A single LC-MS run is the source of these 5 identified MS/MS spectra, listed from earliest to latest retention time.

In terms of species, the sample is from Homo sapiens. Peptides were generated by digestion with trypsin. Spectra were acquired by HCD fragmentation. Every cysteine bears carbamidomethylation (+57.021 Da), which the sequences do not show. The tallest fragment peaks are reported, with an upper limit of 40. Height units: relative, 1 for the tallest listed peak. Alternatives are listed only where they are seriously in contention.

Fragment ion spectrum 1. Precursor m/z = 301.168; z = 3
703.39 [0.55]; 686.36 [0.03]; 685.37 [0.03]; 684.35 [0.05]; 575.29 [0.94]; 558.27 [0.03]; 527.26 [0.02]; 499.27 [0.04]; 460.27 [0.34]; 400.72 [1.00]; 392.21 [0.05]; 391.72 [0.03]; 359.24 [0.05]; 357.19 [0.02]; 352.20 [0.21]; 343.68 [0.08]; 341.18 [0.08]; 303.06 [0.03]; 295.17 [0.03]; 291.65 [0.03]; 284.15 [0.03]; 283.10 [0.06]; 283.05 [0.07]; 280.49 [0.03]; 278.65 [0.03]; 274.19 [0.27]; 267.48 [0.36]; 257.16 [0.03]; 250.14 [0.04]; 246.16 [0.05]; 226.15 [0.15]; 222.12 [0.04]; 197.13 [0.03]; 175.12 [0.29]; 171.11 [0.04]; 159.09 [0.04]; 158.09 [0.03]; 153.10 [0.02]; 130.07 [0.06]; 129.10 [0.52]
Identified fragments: 158.09 (y1-NH3), 159.09 (imm. W), 171.11 (a2), 175.12 (y1), 222.12 (y3-NH3²⁺), 226.15 (int(PK)), 257.16 (y2-NH3), 267.48 (y6³⁺), 274.19 (y2), 295.17 (prec-H2O³⁺), 341.18 (int(PKD)), 343.68 (y5-NH3²⁺), 352.20 (y5²⁺), 391.72 (y6-H2O²⁺), 400.72 (y6²⁺), 460.27 (y3), 527.26 (int(PKDW)), 558.27 (y4-NH3), 575.29 (y4), 686.36 (y5-NH3), 703.39 (y5)
Top candidate: TPKDWVR
Confidence: secure, 99%
Bond coverage: 6 of 6 | Observed mass: 900.482 Da

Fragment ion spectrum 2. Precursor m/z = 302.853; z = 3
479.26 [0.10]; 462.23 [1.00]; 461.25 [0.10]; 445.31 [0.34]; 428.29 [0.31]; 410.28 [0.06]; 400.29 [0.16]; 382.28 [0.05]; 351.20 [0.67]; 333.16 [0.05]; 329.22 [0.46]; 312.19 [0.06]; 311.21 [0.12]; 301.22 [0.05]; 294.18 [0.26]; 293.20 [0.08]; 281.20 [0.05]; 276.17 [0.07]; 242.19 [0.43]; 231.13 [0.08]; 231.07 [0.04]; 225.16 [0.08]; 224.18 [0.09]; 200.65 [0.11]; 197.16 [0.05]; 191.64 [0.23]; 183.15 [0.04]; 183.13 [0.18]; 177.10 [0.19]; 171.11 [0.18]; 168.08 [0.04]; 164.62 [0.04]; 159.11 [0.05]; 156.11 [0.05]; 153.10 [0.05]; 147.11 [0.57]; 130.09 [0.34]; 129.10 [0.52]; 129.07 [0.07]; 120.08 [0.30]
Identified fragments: 120.08 (imm. F), 129.10 (y1-H2O), 130.09 (y1-NH3), 147.11 (y1), 156.11 (b3-H2O²⁺), 224.18 (b2-H2O), 225.16 (b2-NH3), 242.19 (b2), 276.17 (y2-H2O), 294.18 (y2), 301.22 (a3), 311.21 (b3-H2O), 312.19 (b3-NH3), 329.22 (b3), 333.16 (int(QGF)), 351.20 (y3), 400.29 (a4), 410.28 (b4-H2O), 428.29 (b4), 461.25 (y4-H2O), 462.23 (y4-NH3), 479.26 (y4)
Top candidate: KLSVQGFK
Confidence: secure, 99%
Bond coverage: 6 of 7 | Observed mass: 905.537 Da

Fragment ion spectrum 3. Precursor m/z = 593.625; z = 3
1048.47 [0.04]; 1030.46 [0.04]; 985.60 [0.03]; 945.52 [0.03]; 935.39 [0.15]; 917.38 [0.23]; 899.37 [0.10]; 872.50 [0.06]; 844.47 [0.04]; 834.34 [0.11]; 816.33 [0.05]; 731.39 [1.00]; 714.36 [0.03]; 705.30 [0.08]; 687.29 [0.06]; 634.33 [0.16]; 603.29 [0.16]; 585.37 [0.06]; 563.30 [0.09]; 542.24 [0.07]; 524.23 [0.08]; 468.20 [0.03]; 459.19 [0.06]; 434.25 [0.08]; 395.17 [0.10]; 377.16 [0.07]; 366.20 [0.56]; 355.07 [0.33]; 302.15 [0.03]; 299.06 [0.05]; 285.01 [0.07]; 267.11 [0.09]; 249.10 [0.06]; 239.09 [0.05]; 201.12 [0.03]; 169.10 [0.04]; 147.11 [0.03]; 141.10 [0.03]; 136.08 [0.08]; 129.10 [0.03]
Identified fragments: 129.10 (y1-H2O), 136.08 (imm. Y), 141.10 (int(PA-CO)), 147.11 (y1), 169.10 (int(PA)), 249.10 (b2-H2O), 267.11 (b2), 366.20 (y6²⁺), 377.16 (b3-H2O), 395.17 (b3), 434.25 (y3), 459.19 (b7-H2O²⁺), 468.20 (b7²⁺), 524.23 (b4-H2O), 542.24 (b4), 563.30 (y4), 634.33 (y5), 687.29 (b5-H2O), 705.30 (b5), 714.36 (y6-NH3), 731.39 (y6), 816.33 (b6-H2O), 834.34 (b6), 844.47 (y7), 917.38 (b7-H2O), 935.39 (b7), 945.52 (y8), 1030.46 (b8-H2O), 1048.47 (b8)
Top candidate: EHQFYETLPAEMRK
Confidence: secure, 99%
Bond coverage: 11 of 13 | Observed mass: 1777.853 Da

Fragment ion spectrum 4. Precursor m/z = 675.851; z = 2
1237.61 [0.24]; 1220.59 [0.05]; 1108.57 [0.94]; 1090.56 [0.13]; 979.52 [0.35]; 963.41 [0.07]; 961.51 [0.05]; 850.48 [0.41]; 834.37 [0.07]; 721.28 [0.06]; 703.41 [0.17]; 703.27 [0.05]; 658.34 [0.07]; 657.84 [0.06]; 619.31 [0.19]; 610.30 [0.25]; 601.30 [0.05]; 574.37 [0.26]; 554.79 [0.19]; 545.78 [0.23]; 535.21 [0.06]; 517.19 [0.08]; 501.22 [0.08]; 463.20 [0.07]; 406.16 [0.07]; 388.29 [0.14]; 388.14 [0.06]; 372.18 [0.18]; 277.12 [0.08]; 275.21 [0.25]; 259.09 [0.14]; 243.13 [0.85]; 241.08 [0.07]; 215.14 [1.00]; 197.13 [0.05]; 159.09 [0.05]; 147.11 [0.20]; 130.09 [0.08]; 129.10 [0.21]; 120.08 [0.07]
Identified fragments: 120.08 (imm. F), 129.10 (y1-H2O), 130.09 (y1-NH3), 147.11 (y1), 159.09 (imm. W), 215.14 (a2), 241.08 (int(EE-H2O)), 243.13 (b2), 259.09 (int(EE)), 275.21 (y2), 277.12 (int(EF)), 372.18 (b3), 388.29 (y3), 406.16 (int(EEF)), 463.20 (int(FEW)), 501.22 (b4), 535.21 (int(EEEF)), 545.78 (y8-H2O²⁺), 554.79 (y8²⁺), 574.37 (y4), 610.30 (y9-H2O²⁺), 619.31 (y9²⁺), 703.41 (y5), 850.48 (y6), 961.51 (y7-H2O), 963.41 (b7), 979.52 (y7), 1090.56 (y8-H2O), 1108.57 (y8), 1237.61 (y9)
Top candidate: LEEEFEWLKK
Confidence: secure, 99%
Bond coverage: 9 of 9 | Observed mass: 1349.687 Da

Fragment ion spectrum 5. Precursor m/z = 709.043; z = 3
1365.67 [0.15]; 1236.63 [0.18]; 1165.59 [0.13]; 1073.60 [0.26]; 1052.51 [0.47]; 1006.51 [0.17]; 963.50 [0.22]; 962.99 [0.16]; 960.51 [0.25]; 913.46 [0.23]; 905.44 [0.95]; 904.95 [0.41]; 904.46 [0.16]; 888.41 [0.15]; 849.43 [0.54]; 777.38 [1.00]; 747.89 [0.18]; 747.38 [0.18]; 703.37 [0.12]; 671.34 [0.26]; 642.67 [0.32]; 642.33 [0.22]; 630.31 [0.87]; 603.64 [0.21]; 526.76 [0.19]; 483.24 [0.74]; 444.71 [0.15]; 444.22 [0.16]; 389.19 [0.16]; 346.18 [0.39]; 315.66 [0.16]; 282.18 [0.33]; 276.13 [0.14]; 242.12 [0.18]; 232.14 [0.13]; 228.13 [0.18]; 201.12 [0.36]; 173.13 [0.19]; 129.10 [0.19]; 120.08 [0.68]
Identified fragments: 120.08 (imm. F), 173.13 (a2), 201.12 (b2), 228.13 (int(VQ)), 232.14 (y2), 242.12 (y4²⁺), 276.13 (int(FQ)), 282.18 (b3-H2O), 315.66 (y5²⁺), 346.18 (y3), 389.19 (y6²⁺), 444.71 (y7-NH3²⁺), 483.24 (y4), 526.76 (y8²⁺), 630.31 (y5), 642.33 (y16³⁺), 642.67 (y16³⁺ isotope), 671.34 (y17³⁺), 703.37 (prec-NH3³⁺), 747.38 (y12²⁺), 747.89 (y12²⁺ isotope), 777.38 (y6), 849.43 (y14²⁺), 888.41 (y7-NH3), 904.46 (y15-H2O²⁺), 904.95 (y15-NH3²⁺), 905.44 (y7), 913.46 (y15²⁺), 960.51 (b9), 962.99 (y16²⁺), 963.50 (y16²⁺ isotope), 1006.51 (y17²⁺), 1052.51 (y8), 1073.60 (b10), 1165.59 (y9), 1236.63 (y10), 1365.67 (y11)
Top candidate: LSVQGFKEALFQFFHNGR
Confidence: probable, 90%
Bond coverage: 15 of 17 | Observed mass: 2124.107 Da